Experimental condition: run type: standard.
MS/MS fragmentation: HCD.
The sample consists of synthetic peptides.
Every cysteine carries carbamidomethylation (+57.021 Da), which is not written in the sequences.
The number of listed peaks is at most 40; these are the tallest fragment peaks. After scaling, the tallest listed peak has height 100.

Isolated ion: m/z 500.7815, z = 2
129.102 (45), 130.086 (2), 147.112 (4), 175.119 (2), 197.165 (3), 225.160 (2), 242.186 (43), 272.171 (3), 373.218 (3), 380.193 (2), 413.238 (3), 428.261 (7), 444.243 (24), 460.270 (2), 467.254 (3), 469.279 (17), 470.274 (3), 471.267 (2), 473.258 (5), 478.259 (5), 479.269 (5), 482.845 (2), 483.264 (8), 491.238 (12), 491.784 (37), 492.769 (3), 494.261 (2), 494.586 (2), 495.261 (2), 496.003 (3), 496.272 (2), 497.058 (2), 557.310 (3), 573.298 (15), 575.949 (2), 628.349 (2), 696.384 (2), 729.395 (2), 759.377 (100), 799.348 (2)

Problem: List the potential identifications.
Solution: LKWEATPR
Match confidence: 99%

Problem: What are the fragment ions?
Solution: y1 175.119, y2 272.171, y3 373.218, y5 573.298, y6 759.377, y6^2 380.193, y7^2 444.243, b2 242.186, b3 428.261, b4 557.310, b5 628.349, b6 729.395, b2-17 225.160

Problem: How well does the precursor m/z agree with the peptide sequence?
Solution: Against the calculated m/z of 500.7824, the error is -1.7 ppm.